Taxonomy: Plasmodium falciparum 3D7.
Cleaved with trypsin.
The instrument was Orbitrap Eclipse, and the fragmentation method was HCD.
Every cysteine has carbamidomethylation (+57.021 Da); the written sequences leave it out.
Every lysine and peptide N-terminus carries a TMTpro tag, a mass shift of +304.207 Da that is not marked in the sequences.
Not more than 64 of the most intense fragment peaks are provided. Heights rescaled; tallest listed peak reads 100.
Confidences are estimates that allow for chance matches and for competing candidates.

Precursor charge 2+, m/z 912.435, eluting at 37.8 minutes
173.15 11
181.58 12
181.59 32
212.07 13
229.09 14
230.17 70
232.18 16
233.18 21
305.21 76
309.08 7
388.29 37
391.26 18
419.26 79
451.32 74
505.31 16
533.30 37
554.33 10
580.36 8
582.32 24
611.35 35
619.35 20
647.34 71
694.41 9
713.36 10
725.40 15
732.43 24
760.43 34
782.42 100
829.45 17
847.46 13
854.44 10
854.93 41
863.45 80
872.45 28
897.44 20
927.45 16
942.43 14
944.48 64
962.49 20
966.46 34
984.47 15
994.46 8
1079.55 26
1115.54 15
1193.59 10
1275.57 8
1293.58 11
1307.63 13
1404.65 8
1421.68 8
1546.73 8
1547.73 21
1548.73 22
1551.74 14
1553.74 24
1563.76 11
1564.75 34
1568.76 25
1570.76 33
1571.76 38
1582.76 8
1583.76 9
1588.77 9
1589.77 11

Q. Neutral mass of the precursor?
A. Using (m/z − 1.00728) × 2, the mass is 1822.855 Da.

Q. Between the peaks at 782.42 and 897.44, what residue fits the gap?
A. The gap amounts to 115.02; the matching residue is aspartate (D) at residue mass 115.03.

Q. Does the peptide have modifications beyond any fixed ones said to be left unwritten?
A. Yes, the peptide carries phosphorylation on S5.

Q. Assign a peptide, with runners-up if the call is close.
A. NNNLS[+79.9663]DGNCK (99%)

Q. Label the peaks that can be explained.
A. internal NN = 229.09, cleaved tag = 305.21, a_1 = 391.26, b_1 = 419.26, y_1 = 451.32, a_2 = 505.31, b_2 = 533.30, y_2 = 611.35, a_3 = 619.35, b_3 = 647.34, y_3 = 725.40, a_4 = 732.43, b_4 = 760.43, y_4 = 782.42, b_5-H3PO4 = 829.45, precursor-H3PO4(2+) = 863.45, y_5 = 897.44, b_6-H3PO4 = 944.48, y_6-H3PO4 = 966.46, y_7-H3PO4 = 1079.55, b_8-H3PO4 = 1115.54, y_8-H3PO4 = 1193.59, b_9-H3PO4 = 1275.57, y_9-H3PO4 = 1307.63

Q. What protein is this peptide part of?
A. KIF-binding protein (PF3D7_1326900, C0H5E2), residues 123 to 132.

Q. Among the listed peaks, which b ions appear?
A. b1, b2, b3 and b4.